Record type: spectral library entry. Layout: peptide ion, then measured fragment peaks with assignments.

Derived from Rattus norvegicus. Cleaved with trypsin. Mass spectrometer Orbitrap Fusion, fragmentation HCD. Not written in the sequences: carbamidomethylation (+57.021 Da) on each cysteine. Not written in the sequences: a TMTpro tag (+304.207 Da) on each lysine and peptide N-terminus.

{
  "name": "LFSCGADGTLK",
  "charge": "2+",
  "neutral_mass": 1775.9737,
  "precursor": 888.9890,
  "MZ": [120.081,158.092,173.150,173.498,173.503,175.119,179.170,226.118,230.170,232.177,233.180,248.194,255.145,272.172,304.230,305.214,323.225,373.187,376.289,385.255,388.288,390.303,404.282,406.262,417.295,418.298,434.257,444.224,451.320,452.283,460.263,460.764,482.272,489.373,493.310,495.782,499.298,505.331,519.346,522.357,537.372,547.341,561.337,564.403,565.367,579.378,624.402,643.373,652.398,665.451,685.363,704.463,722.473,756.458,757.382,772.452,784.433,786.410,812.429,827.495,837.499,857.458,858.448,866.976,869.450,879.985,908.535,912.493,940.487,942.465,959.464,965.557,1004.516,1005.518,1055.514,1112.536,1125.586,1185.589,1195.577,1197.551,1212.616,1213.586,1229.627,1230.629,1308.657,1326.669,1342.713,1343.712,1359.688,1472.770,1547.805,1558.798,1598.817,1601.839,1604.833,1615.835,1616.833,1618.847,1619.847,1621.848],
  "height": [10,4,4,14,5,12,7,11,51,8,30,5,17,20,6,66,5,4,4,8,9,38,6,16,5,100,85,5,90,4,4,4,4,3,4,4,15,4,8,4,10,35,4,28,38,5,6,7,23,7,6,7,59,4,3,11,10,5,10,4,17,25,6,5,13,5,8,6,15,5,4,19,5,7,43,6,9,4,6,5,12,17,16,45,4,5,4,18,12,6,8,4,6,5,10,30,40,23,36,38],
  "label": ["imm F","","","","","","","","","","","","","","","cleaved tag","","","","","","a1","","","","b1","","","y1","","","","","","","","","","","","a2","","","y2","b2","","a3","","b3","y3","","y4-H2O","y4","","","","a4","","b4","","y5","","","","b5","parent-H2O²⁺","y6","a6","b6","","","y7","","","b7","b8","y8","a9","b9-H2O","","y9","b9","","","b10-H2O","b10","","","y10","","","","","","","","","","",""]
}
Confidence in the match: 99%

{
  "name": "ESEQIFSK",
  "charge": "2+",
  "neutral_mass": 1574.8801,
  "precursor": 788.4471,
  "MZ": [120.081,136.076,156.077,167.093,173.149,173.497,173.502,175.119,175.156,179.170,184.072,202.082,213.087,215.139,216.098,226.082,230.170,232.177,233.180,241.093,242.077,243.134,248.194,255.146,259.104,305.215,320.225,323.225,343.196,345.141,348.257,385.692,388.288,392.247,398.197,403.299,406.262,418.299,418.710,419.257,420.241,420.325,434.257,451.320,463.284,466.331,486.733,501.237,505.330,507.335,510.243,519.249,519.310,521.289,522.357,527.737,534.356,538.352,549.368,562.353,579.844,580.361,601.363,622.336,626.900,648.352,650.332,665.361,667.357,678.409,685.420,711.415,750.395,778.390,779.444,779.935,792.452,798.505,836.414,863.479,891.474,926.563,950.455,990.471,1019.478,1037.487,1038.543,1050.538,1055.608,1125.573,1142.636,1271.677,1346.720,1397.730,1403.750,1414.750,1415.753,1418.765,1419.763,1420.768],
  "height": [6,8,11,6,6,27,29,24,6,6,8,10,7,7,6,9,66,18,33,10,6,12,10,6,6,79,12,16,6,9,14,6,23,8,8,7,25,14,6,7,39,33,58,85,7,13,11,6,6,7,37,25,41,20,6,7,7,53,11,14,6,9,6,15,12,100,45,6,10,8,67,10,20,98,7,7,11,30,32,21,70,11,12,6,18,23,32,13,6,9,17,16,10,6,7,19,34,17,35,42],
  "label": ["imm F","","","","","","","","","","","","","","","","","","","","","","","","","cleaved tag","","","","internal SEQ","","","","","","","a1","","","","","","b1","y1","","","","","","","","","","b2","","","","y2","","","","","","a3","","","b3","","","","y3","","a4","b4","parent-H2O²⁺","parent-NH3²⁺","","y4","","a5","b5","y5","","","","","b6","","y6","b7","y7","","","","","","","","",""]
}
Confidence in the match: 99%

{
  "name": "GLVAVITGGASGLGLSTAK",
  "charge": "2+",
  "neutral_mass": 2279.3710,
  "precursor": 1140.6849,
  "MZ": [157.097,159.092,173.150,173.499,175.119,179.170,183.149,185.165,222.157,230.170,232.177,233.180,248.194,284.197,305.214,348.257,362.236,384.270,388.288,424.288,429.795,447.325,451.320,452.283,475.320,522.357,538.352,544.272,546.393,565.367,572.857,574.388,583.283,617.430,623.404,628.281,636.404,639.399,645.425,658.361,710.437,716.498,723.436,744.493,752.483,804.493,823.517,851.552,857.578,858.581,880.542,909.534,916.603,931.067,941.621,952.598,958.625,968.559,989.595,992.571,993.628,994.629,998.638,1010.581,1016.650,1039.630,1050.646,1051.649,1072.670,1073.671,1091.644,1109.656,1137.678,1138.683,1143.704,1144.707,1168.645,1209.715,1222.733,1232.740,1266.746,1288.756,1314.702,1322.758,1323.762,1401.844,1423.809,1424.810,1425.812,1458.869,1459.867,1536.885,1537.891,1538.894,1572.951,1637.969,1706.005,1707.010,1709.008,1753.645],
  "height": [2,2,5,20,3,3,3,3,3,41,6,13,4,3,33,3,42,3,8,7,4,28,71,17,76,28,10,3,14,11,3,85,3,5,21,2,10,9,100,3,37,8,8,76,11,4,7,3,27,32,20,3,2,27,4,3,11,3,3,5,3,5,4,3,7,4,8,9,4,7,3,4,6,14,5,6,2,5,3,3,3,3,3,5,11,4,4,10,14,3,6,3,7,9,4,5,4,6,5,3],
  "label": ["","","","","","","","","","","","","","internal LVA","cleaved tag","","b1","","","","","a2","y1","","b2","y2","","","a3","","","b3","","a4","y3","","","","b4","","y4","a5","","b5","","","y5","","b6","","y6","","","","","","b7","","","","y7","","","","","","y8","y8 iso1","b9","","","","y9","","b10","b10 iso1","","","","","","","","y12","","","y13","","","","","y14","","","","","","y16","",""]
}
Confidence in the match: 90%

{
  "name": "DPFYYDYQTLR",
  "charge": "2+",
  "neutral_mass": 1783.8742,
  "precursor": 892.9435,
  "MZ": [120.081,136.076,157.108,158.092,173.150,173.498,173.503,175.119,178.166,181.097,187.144,212.103,215.139,217.133,230.170,232.177,233.180,245.128,251.102,271.176,279.097,280.166,288.203,292.129,299.139,305.214,311.139,322.241,323.224,348.256,360.154,372.224,375.166,380.197,388.288,389.251,392.246,393.177,407.156,408.191,414.216,419.238,420.241,442.160,451.320,482.271,490.193,500.282,517.293,517.309,523.218,538.351,543.260,548.372,570.219,571.254,589.229,636.345,636.369,640.276,645.334,649.384,662.362,663.346,664.362,680.372,686.281,750.431,778.372,795.398,799.430,805.418,806.422,821.349,827.425,831.332,845.030,849.345,866.372,958.461,962.493,977.403,990.488,1060.441,1078.452,1105.514,1121.524,1268.586,1321.620,1347.633,1348.623,1365.646,1463.648,1480.670,1610.729,1612.738,1623.741,1624.742,1628.757,1629.761],
  "height": [2,16,1,5,1,8,2,24,1,2,4,2,3,7,10,3,4,10,2,3,4,1,6,7,2,9,2,2,1,7,1,4,2,1,1,4,1,3,1,9,2,3,75,6,4,1,2,3,2,3,1,2,2,3,2,3,1,3,3,3,1,2,2,3,12,78,12,4,2,5,3,2,3,1,10,1,2,3,2,5,1,2,3,2,2,12,5,3,6,4,5,100,2,2,2,2,5,8,7,9],
  "label": ["imm F","imm Y","y1-H2O","y1-NH3","","","","y1","","","internal TL-CO","","internal TL","internal PF-CO","","","","internal PF","internal YD-CO","y2-NH3","internal YD","","y2","internal YQ","","cleaved tag","internal FY","","","","","y3-NH3","internal YQT-H2O","","","y3","a1","internal YQT","internal DYQ","internal PFY","","","b1","internal YYD","","","","y4-NH3","b2","y4","","","","","internal YDYQ","internal PFYY","internal FYYD","","a3","","","","y5-H2O","y5-NH3","b3","y5","internal PFYYD","","y6-NH3","y6","a4","","","","b4","","","internal PFYYDY","","y7","a5","","b5","","","b6","y8","b7","","y10-H2O","y10-NH3","y10","","b9-NH3","","","","","",""]
}
Confidence in the match: 99%

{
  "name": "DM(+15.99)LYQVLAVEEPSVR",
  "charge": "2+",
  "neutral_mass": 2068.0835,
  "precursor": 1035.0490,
  "MZ": [120.081,136.076,156.077,158.092,169.133,173.150,173.497,173.502,175.119,179.169,183.149,185.092,187.108,230.170,233.180,235.119,248.193,253.129,257.160,274.187,276.216,292.128,305.214,348.257,388.287,390.303,391.196,392.246,404.282,406.262,418.298,420.241,433.273,434.257,441.245,451.320,458.272,503.278,535.779,548.372,560.821,562.351,564.403,567.277,587.314,588.367,616.362,652.364,669.352,677.414,680.361,710.365,716.358,751.431,776.483,779.425,791.958,792.460,815.426,843.424,868.932,873.427,874.431,880.438,886.462,889.440,907.483,940.473,968.512,971.481,972.486,982.525,994.545,999.547,1003.048,1003.550,1006.551,1007.555,1028.039,1068.085,1068.586,1070.555,1071.553,1098.613,1099.618,1119.635,1152.623,1183.632,1191.675,1226.672,1389.737,1390.738,1503.819,1585.854,1586.860,1831.949,1844.957,1845.957,1848.970,1849.970],
  "height": [3,7,14,2,2,2,3,6,21,3,4,4,3,22,9,18,2,17,5,4,2,2,17,7,3,3,3,10,4,4,5,35,3,3,16,21,62,11,3,3,2,4,3,6,24,3,12,4,6,4,6,2,4,3,4,7,4,7,10,6,2,2,3,6,7,3,12,4,13,5,5,3,7,10,6,100,8,8,3,4,9,4,5,5,9,5,4,3,3,7,3,11,6,5,15,3,12,18,10,16],
  "label": ["","imm Y","","y1-NH3","","","","","y1","","","","","","","","","","y2-NH3","y2","","","cleaved tag","","","","internal YQV","a1","","","","b1","","","y4-NH3","","y4","b2-CH4SO","","","","","","b2","y5","","b3-CH4SO","a3","","","b3","","y6","","","b4-CH4SO","","","y7","b4","","","","","y8","","b5-CH4SO","","","b5","b5 iso1","y9-NH3","","y9","parent-CH4SO²⁺","","b6-CH4SO","b6-CH4SO iso1","","","","b6","b6 iso1","y10","","b7-CH4SO","","b7","","y11","y12","","","y14-CH4SO","","","","","",""]
}
Confidence in the match: 99%